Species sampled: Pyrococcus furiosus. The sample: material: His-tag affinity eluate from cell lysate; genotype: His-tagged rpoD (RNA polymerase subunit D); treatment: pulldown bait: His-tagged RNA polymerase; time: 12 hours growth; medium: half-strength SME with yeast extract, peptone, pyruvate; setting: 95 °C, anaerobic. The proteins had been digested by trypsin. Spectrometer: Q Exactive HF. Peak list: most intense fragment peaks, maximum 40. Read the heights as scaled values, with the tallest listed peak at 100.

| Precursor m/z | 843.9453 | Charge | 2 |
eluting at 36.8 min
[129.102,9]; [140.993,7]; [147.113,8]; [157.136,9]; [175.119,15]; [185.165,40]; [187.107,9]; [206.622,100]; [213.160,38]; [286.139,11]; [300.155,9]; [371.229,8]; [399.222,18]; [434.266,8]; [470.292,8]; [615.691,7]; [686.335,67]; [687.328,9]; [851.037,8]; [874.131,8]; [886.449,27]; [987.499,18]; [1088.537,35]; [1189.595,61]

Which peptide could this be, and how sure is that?
1) VLADVTTTSLPNNWR (0.99)

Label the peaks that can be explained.
686.335 is y5; 1189.595 is y10; 185.165 is a2; 213.160 is b2; 1088.537 is y9; 886.449 is y7; 399.222 is b4; 987.499 is y8; 175.119 is y1; 286.139 is internal-ADV; 300.155 is internal-LAD; 371.229 is a4

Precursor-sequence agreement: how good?
The deviation from the calculated m/z of 843.9441 is +1.4 ppm.

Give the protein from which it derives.
nicotinate phosphoribosyltransferase (PFDSM3638_09580, A0A5C0XXL1), residues 38 to 52.

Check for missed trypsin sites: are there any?
There are none.

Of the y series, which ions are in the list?
y1, y5, y7, y8, y9 and y10.